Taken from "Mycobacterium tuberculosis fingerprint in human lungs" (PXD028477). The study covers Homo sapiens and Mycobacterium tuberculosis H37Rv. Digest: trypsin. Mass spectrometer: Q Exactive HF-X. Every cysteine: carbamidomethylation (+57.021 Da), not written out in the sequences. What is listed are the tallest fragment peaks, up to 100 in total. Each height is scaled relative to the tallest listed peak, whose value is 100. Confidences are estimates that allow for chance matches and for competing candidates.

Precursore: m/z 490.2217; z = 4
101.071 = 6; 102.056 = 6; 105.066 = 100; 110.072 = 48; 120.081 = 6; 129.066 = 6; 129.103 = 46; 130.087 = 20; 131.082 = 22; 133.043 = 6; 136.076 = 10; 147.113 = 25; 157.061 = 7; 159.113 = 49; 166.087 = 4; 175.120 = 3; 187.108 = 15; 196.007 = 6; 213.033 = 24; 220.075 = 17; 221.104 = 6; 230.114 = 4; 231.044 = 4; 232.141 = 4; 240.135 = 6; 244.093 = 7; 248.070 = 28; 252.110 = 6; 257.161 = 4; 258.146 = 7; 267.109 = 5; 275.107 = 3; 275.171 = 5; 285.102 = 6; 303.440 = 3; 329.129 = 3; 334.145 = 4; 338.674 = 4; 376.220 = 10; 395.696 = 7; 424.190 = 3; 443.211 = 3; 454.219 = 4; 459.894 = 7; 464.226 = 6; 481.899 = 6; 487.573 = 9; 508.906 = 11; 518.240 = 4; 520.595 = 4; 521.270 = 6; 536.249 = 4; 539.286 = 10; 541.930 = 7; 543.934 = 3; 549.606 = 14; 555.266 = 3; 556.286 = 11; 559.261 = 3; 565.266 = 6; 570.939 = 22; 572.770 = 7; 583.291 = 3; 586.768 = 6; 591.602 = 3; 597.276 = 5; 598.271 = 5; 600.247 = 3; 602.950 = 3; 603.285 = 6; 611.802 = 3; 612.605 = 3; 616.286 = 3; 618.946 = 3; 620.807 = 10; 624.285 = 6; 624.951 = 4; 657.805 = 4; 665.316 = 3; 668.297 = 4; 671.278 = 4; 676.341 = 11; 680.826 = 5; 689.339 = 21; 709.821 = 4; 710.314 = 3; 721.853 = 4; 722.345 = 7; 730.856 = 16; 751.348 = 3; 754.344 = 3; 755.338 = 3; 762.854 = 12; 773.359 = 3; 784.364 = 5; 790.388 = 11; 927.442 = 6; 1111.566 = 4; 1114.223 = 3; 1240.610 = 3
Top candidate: SCSVM[Oxidation]HEALHNHYTQK
P(correct): 99%
Mods: oxidation on M5
Monoisotopic mass: 1956.8571 Da
Precursor error: +0.3 ppm
Backbone bonds with an ion: 14 of 15
Termini: one end was not made by the enzyme
Residues whose order the peaks leave open: A8-L9
Fragment matches:
ion	m/z
Q immonium	101.071
E immonium	102.056
H immonium	110.072
y1-H2O	129.103
y1-NH3	130.087
C(cam) immonium	133.043
Y immonium	136.076
y1	147.113
a2	220.075
b2	248.070
y2-H2O	257.161
y2-NH3	258.146
y2	275.171
internal SVM[Oxidation]	334.145
y5 2+	338.674
y3	376.220
y6 2+	395.696
y11 3+	459.894
y7 2+	464.226
y12 3+	508.906
y4-H2O	521.270
y4	539.286
y13 3+	541.930
y9 2+	556.286
y14 3+	570.939
y10-H2O 2+	611.802
y10 2+	620.807
y15 3+	624.285
y5	676.341
y11-NH3 2+	680.826
y11 2+	689.339
y12-CH4SO 2+	730.856
y12-NH3 2+	754.344
y12 2+	762.854
y6-NH3	773.359
y6	790.388
y7	927.442
y9	1111.566
y10	1240.610